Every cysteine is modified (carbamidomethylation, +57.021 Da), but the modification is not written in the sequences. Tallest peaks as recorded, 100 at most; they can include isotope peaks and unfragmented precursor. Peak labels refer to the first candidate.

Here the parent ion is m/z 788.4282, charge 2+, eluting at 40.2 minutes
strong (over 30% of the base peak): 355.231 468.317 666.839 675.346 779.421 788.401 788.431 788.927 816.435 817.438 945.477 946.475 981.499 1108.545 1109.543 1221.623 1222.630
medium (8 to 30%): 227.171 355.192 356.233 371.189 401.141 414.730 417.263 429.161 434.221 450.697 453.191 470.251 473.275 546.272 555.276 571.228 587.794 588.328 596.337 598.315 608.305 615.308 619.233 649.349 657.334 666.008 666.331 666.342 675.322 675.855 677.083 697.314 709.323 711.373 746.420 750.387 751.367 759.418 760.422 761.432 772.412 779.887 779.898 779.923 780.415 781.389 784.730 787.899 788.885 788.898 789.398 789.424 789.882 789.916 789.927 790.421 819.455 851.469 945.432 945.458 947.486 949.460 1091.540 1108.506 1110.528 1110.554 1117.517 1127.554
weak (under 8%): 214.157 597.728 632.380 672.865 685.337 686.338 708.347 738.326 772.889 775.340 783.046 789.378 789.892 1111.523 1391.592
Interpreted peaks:
b2	227.171
b3	355.231
b3 iso1	356.233
b4	468.317
y11-H2O++	666.342
y11-NH3++	666.839
y11++	675.346
y6	759.418
b6	760.422
precursor-H2O++	779.421
precursor-H2O++ iso1	779.923
precursor++	788.431
precursor++ iso1	788.927
precursor++ iso2	789.424
y7	816.435
y7 iso1	817.438
y8	945.477
y8 iso1	946.475
y8 iso2	947.486
y9	1108.545
y9 iso1	1109.543
y9 iso2	1110.554
y10	1221.623
y10 iso1	1222.630
Best hit: LLQIYEGTNQIQR (prob. 0.99)
Elemental formula: C69H114N20O22; Cleavages seen: 6 of 12; Observed mass: 1574.842 Da

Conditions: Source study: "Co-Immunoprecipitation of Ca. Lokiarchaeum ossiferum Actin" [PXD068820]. The sample under study is from Candidatus Lokiarchaeum ossiferum. The sample: material: formaldehyde-crosslinked cell lysate; treatment: IgG beads (control); extract: immunoprecipitation, on-bead digest. The protein sample was treated with trypsin for digestion. Instrument for these spectra: timsTOF HT.